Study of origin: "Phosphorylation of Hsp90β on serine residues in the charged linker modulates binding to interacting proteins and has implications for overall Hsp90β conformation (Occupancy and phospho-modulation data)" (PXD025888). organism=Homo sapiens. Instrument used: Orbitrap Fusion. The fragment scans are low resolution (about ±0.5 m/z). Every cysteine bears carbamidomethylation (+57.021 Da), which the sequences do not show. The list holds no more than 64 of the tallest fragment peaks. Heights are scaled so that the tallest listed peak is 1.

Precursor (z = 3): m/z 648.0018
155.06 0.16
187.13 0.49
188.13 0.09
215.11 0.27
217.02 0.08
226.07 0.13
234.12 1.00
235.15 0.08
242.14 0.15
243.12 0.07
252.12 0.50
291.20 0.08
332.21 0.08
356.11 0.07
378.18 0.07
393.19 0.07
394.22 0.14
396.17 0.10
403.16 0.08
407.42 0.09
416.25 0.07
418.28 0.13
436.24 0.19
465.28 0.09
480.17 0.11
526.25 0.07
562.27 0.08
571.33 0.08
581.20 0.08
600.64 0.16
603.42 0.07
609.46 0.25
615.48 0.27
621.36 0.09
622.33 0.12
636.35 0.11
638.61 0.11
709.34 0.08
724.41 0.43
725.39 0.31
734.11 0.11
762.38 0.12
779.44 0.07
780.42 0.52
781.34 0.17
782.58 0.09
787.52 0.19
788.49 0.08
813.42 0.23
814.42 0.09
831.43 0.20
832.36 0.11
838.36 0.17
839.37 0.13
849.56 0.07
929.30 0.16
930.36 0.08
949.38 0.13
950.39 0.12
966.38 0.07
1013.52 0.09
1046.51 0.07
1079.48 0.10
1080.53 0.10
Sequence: SGPK[+8.0142]PFSAPK[+8.0142]PQTS[+79.9663]PSPK[+8.0142]
Match confidence: 0.90
PTMs: a heavy SILAC label on K4, a heavy SILAC label on K10, phosphorylation on S14 and a heavy SILAC label on K18
Formula: C65[13C]18H133N16[15N]6O28P
Calculated mass: 1940.9823 Da
Precursor error: +0.6 ppm
Explained intensity: 45%
Source protein: Adenylyl cyclase-associated protein 1 (CAP1, Q01518)
Location: 295-312
Measured neutral mass: 1940.984 Da
Annotation: y1 (155.06); y2 (252.12); y4 (436.24); y5 (603.42); y7 (832.36); y8 (929.30); y8^2 (465.28); b3 (242.14); b4 (378.18); b6 (622.33); b7 (709.34); b8 (780.42); b10 (1013.52); y2-18 (234.12); y4-18 (418.28); y8-98 (831.43); y8-98^2 (416.25); b8-18 (762.38); y14-98^2 or y13^2 (734.11); precursor-98^3 (615.48); b8 13C (781.34); y8 13C (930.36)